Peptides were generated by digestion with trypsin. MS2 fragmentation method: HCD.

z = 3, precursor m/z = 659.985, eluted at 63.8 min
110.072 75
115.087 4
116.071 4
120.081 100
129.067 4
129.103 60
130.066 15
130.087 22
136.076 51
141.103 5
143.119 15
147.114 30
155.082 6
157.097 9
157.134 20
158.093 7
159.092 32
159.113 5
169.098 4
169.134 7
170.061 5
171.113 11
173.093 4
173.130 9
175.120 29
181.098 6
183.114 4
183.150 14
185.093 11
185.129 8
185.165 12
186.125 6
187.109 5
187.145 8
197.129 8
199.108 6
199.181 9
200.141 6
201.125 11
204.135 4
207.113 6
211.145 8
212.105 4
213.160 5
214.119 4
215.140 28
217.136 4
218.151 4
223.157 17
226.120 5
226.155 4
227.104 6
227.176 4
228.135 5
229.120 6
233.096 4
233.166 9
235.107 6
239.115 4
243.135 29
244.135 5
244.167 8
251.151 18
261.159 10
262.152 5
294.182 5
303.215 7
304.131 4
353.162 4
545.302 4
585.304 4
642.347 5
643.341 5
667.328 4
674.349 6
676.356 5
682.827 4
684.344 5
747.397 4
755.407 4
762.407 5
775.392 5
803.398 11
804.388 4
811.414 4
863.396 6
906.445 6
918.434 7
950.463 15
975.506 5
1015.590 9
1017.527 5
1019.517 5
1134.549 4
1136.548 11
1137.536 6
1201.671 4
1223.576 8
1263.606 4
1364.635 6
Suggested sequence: ALSDGGITEDIMDELDKR (0.90)
Molecular formula: C81H136N22O33S
Monoisotopic mass: 1976.9361 Da
Share of listed intensity explained: 12%
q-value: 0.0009
Residues whose order the peaks leave open: A1-L2, S3-I7, D13-D16
What each peak is: 175.120: y1, 303.215: y2, 775.392: y6, 906.445: y7, 1019.517: y8, 1134.549: y9, 1263.606: y10, 1364.635: y11, 682.827: y11²⁺, 185.129: b2, 158.093: y1-NH3, 642.347: y5-H2O, 643.341: y5-NH3, 157.134: a2, 244.167: a3